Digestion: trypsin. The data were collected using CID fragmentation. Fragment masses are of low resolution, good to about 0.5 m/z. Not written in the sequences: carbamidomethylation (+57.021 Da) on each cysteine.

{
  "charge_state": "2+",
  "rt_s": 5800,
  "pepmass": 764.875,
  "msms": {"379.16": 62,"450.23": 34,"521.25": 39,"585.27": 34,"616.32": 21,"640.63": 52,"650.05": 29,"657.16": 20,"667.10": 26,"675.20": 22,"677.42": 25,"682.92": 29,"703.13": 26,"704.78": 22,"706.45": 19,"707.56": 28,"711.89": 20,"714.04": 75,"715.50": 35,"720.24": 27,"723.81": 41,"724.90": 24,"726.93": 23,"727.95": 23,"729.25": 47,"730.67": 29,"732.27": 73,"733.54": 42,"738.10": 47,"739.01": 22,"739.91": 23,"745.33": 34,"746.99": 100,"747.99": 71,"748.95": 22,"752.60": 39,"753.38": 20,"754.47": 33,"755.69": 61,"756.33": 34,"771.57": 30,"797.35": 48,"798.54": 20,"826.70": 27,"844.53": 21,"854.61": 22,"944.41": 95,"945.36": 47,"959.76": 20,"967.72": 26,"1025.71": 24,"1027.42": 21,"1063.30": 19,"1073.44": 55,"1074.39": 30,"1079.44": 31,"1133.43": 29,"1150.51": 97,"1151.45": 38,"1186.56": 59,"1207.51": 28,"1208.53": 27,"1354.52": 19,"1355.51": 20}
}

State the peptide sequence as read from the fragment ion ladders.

The neutral mass calculated from the precursor m/z 764.875 and charge 2+ is 1527.735 Da.

Reading from the C-terminal end, the y series starts at water plus a proton (19.018):
y ion 379.16: +360.14 = an unassigned stretch
y ion 450.23: +71.07 = A
y ion 521.25: +71.02 = A
y ion 797.35: +276.10 = a gap, perhaps E + F, or E + M(+15.99), or L/I + Y
y ion 944.41: +147.06 = F
y ion 1073.44: +129.03 = E
y ion 1186.56: +113.12 = L/I
Gap from the last y ion to MH+: 342.18 = a gap, perhaps R + W

b ions: N-terminus first, starting mass one proton (1.007):
b ion 585.27: +584.26 = an unassigned stretch
b ion 732.27: +147.00 = F
b ion 1079.44: +347.17 = an unassigned stretch
b ion 1150.51: +71.07 = A
b ion 1207.51: +57.00 = G
b ion 1354.52: +147.01 = F
Interval from the last b ion to the full peptide (MH+ less H2O): 156.21 = R

Result: <342.18>LEF<276.10>AAGFR, incomplete where a mass is shown. Mass does not tell L from I, so L stands for either.

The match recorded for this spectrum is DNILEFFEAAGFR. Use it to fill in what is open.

342.18 Da is DNI, whose residues add up to 342.154.
276.10 Da is FE, whose residues add up to 276.111.
Calculated mass 1527.736 Da; observed 1527.735 Da.

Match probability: 0.99
Ion assignments:
ion	m/z
y3	379.16
y4	450.23
y5	521.25
b5	585.27
y12^2	707.56
b6	732.27
parent-H2O^2	755.69
y7	797.35
y7 isotope	798.54
y8	944.41
y8 isotope	945.36
y9	1073.44
y9 isotope	1074.39
b9	1079.44
b10-NH3	1133.43
b10	1150.51
b10 isotope	1151.45
y10	1186.56
b11	1207.51
b12	1354.52
b12 isotope	1355.51